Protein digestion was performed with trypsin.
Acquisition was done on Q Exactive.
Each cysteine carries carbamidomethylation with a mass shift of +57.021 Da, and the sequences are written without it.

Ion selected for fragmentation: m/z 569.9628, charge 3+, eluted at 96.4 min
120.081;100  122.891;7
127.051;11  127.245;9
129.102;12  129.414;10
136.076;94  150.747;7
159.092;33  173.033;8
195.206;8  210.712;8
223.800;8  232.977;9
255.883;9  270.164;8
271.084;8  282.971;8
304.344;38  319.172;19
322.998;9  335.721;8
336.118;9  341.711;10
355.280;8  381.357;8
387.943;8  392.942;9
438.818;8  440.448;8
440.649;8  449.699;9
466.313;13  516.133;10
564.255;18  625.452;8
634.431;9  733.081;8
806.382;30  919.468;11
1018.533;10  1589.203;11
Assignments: immonium Y (136.076); y(3) (319.172); b(3) (336.118); y(5) (564.255); y(7) (806.382); y(8) (919.468); y(9) (1018.533)
First choice: GDYLQIVILENMSGR - 0.90
Explained intensity: 30%; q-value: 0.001; Neutral mass: 1706.867 Da; Order taken from the database: G1-Y3, L4-I6, L9-E10, N11-M12, S13-R15